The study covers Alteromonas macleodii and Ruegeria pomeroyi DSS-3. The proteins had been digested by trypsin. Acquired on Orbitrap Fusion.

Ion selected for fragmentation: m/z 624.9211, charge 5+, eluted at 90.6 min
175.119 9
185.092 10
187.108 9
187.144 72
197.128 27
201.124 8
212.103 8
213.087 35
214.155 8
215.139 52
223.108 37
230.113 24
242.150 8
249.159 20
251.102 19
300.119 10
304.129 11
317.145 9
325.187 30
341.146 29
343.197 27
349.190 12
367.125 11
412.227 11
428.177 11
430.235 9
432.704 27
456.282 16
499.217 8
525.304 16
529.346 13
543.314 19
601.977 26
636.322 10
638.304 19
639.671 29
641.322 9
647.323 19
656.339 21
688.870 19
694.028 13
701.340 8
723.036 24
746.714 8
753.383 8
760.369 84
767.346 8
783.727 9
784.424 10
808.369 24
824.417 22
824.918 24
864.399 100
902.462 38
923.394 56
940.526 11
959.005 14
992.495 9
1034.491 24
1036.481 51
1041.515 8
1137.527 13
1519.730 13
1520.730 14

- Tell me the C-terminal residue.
  It is tyrosine (Y).

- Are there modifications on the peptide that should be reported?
  No, nothing to report.

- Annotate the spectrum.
  638.304 = y4; 767.346 = y5 +E; 864.399 = y6 +P; 432.704 = y6^2; 992.495 = y7 +K; 647.323 = y10^2 +GPF; 1519.730 = y12 +PE; 760.369 = y12^2; 824.417 = y13^2 +K; 902.462 = y15^2 +GV; 601.977 = y15^3; 959.005 = y16^2 +I; 639.671 = y16^3; 694.028 = y17^3 +Y; 723.036 = y18^3 +S; 746.714 = y19^3 +A; 215.139 = b2 +LT; 343.197 = b3 +Q; 456.282 = b4 +L; 543.314 = b5 +S; 1041.515 = b10; 197.128 = b2-H2O; 325.187 = b3-H2O; 525.304 = b5-H2O; 187.144 = a2; 185.092 = int. SP; 201.124 = int. LS; 212.103 = int. TQ-H2O; 213.087 = int. PD; 214.155 = int. QL-CO; 223.108 = int. SY-CO; 230.113 = int. TQ; 242.150 = int. QL; 251.102 = int. SY; 300.119 = int. SPD; 341.146 = int. PDQ; 428.177 = int. SPDQ; 499.217 = int. PDQAS; 656.339 = int. PEGPFK; 824.918 = y13^2 iso1; 1520.730 = y12 iso1

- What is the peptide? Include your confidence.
  LTQLSPDQASYIGVKPEGPFKPEHYRY
Conf.: high

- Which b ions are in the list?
  b2, b3, b4, b5 and b10.